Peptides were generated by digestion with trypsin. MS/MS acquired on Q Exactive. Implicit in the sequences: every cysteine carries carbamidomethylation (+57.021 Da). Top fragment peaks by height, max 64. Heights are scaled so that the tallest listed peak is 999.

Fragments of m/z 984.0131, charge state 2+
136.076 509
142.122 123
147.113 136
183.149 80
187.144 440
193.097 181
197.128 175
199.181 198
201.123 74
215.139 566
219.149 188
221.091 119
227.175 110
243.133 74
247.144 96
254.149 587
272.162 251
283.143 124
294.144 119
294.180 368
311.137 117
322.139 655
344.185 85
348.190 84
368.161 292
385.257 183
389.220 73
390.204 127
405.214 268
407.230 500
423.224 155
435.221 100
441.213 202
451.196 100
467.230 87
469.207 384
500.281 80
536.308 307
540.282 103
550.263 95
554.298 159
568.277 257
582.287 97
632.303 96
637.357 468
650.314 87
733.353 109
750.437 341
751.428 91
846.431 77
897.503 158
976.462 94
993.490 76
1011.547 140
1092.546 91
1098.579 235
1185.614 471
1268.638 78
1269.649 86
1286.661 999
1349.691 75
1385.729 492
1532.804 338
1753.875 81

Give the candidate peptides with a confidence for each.
ITGYFVTSSNFLTLEFK (99%)

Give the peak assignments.
1286.661 (y11), 322.139 (int TGY), 254.149 (b3-H2O), 215.139 (b2), 136.076 (imm Y), 407.230 (a4), 1385.729 (y12), 1185.614 (y10), 637.357 (y5), 187.144 (a2), 469.207 (int TGYF), 294.180 (y2), 750.437 (y6), 1532.804 (y13), 536.308 (y4), 368.161 (int GYF), 405.214 (y3-H2O), 272.162 (b3), 1098.579 (y9), 219.149 (int FV-CO), 193.097 (int GY-CO), 197.128 (b2-H2O), 554.298 (a5), 897.503 (y7), 423.224 (y3), 1011.547 (y8), 147.113 (y1), 390.204 (int LEF), 283.143 (int YF-CO), 221.091 (int GY), 311.137 (int YF), 435.221 (b4), 582.287 (b5), 247.144 (int FV), 467.230 (int GYFV), 1269.649 (y11-NH3), 348.190 (int FVT), 1268.638 (y11-H2O), 243.133 (int LE), 201.123 (int VT)

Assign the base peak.
The ion observed at m/z 1286.661 is y11. It represents the last 11 residues (TSSNFLTLEFK), charge 1+.

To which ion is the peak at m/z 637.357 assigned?
m/z 637.357 is labelled y5, which refers to the last 5 residues (TLEFK), charge 1+.

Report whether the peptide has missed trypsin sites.
No site was missed.

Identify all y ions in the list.
y1, y2, y3, y4, y5, y6, y7, y8, y9, y10, y11, y12 and y13.